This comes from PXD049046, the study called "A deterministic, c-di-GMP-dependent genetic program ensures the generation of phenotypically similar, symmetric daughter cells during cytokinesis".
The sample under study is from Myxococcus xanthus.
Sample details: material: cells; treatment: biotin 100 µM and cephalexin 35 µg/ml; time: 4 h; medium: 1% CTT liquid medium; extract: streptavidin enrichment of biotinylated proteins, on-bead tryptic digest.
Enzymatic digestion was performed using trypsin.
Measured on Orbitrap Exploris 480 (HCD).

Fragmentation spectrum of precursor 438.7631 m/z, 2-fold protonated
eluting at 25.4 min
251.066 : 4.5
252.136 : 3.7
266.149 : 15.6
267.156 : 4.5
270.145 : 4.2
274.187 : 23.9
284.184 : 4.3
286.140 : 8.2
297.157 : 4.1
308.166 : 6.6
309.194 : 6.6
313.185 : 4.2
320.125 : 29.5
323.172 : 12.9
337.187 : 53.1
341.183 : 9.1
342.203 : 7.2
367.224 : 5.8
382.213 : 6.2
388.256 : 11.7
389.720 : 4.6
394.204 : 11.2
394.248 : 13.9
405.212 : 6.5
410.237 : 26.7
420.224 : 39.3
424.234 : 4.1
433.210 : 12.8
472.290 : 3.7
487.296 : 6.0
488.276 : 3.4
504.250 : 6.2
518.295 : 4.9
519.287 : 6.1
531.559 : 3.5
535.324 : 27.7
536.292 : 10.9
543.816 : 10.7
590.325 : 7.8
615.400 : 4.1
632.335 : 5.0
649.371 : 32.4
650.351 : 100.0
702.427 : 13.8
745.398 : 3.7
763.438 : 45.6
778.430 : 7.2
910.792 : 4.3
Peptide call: ILDFGIAK
Posterior probability: 0.70
Next best: LLDFGIAK [0.15]; ILDFGLAK [0.15]
Leucine and isoleucine cannot be told apart here.
Annotated peaks (first sequence): 388.256 is y4, 535.324 is y5, 650.351 is y6, 763.438 is y7, 342.203 is b3, 518.295 is y5-NH3, 632.335 is y6-H2O, 320.125 is DFG internal, 433.210 is LDFG internal